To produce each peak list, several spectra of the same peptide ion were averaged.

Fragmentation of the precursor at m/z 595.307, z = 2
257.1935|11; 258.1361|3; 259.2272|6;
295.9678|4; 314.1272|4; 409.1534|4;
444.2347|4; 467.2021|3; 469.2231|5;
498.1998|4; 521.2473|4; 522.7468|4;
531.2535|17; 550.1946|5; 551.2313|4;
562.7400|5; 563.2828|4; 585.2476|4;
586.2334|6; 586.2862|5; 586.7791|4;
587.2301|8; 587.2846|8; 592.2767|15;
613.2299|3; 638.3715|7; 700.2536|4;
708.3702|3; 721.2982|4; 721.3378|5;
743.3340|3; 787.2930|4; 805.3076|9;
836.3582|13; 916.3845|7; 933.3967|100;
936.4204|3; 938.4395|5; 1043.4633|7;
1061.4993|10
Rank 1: KKPDEAAESSK
Probability: 0.99
Alternatives: n/a
Modified residues: none; Monoisotopic mass: 1188.5986 Da; Intensity explained: 65%
Peak assignments: b2 at 257.1935, y9++ at 467.2021, y5 at 521.2473, y10-NH3++ at 522.7468, y10++ at 531.2535, prec-H2O++ at 586.2862, prec-NH3++ at 586.7791, y6 at 592.2767, internal PDEAAE at 613.2299, y7 at 721.3378, y8 at 836.3582, y9-NH3 at 916.3845, y9 at 933.3967, b9-H2O at 938.4395, b10 at 1043.4633, y10 at 1061.4993

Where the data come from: The sample material stems from Zea mays. The technique used to fragment the peptides was CID.